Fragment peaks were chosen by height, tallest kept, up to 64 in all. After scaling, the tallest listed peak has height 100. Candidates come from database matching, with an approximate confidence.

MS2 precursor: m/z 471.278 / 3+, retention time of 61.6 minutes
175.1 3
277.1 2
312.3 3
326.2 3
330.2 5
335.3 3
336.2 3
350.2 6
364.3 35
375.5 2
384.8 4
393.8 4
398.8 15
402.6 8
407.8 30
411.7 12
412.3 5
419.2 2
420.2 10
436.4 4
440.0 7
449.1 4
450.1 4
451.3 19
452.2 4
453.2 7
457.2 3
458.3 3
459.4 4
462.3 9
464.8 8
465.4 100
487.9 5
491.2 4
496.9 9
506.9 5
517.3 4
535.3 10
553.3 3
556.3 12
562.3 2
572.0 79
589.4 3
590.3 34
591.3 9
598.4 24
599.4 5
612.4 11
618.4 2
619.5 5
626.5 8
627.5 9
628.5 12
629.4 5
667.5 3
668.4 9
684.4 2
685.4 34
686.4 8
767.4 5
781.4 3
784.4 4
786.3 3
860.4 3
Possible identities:
#1 [TMTpro]-DAVHSFK[TMTpro] - 0.99
PTMs: a TMTpro tag on the N-terminus and a TMTpro tag on K7
Matched intensity: 54%
Bond coverage: 6 of 6
Species: Homo sapiens
Residues the ladder does not order: none
Assignments: 364.3 b4^2+ | 398.8 b5-18^2+ | 407.8 b5^2+ | 411.7 y4^2+ | 420.2 b1 | 451.3 y1 | 465.4 precursor-18^3+ | 491.2 b2 | 496.9 y6^2+ | 562.3 a3 | 590.3 b3 | 591.3 b3 isotope | 598.4 y2 | 599.4 y2 isotope | 668.4 y3-17 | 685.4 y3 | 686.4 y3 isotope

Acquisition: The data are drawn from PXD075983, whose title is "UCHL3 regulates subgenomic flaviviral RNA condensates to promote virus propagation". The sample was sourced from Homo sapiens. Biotin-labelled proteins captured on streptavidin magnetic beads, eluted by boiling, digested, TMT labelled, peptides fractionated; LC-MS/MS on Q Exactive Orbitrap. Sample details: strain: HEK293; material: streptavidin pulldown of cell lysate; extract: biotinylated proteins (BASU proximity labelling, streptavidin enrichment); mixed conditions: ZIKV sfRNA-BoxB or control RNA motif, Zika virus or mock infection. Protease: trypsin. MS instrument: Q Exactive HF | fragmentation: CID. Fragments were measured at unit resolution, so match them within 0.5 m/z.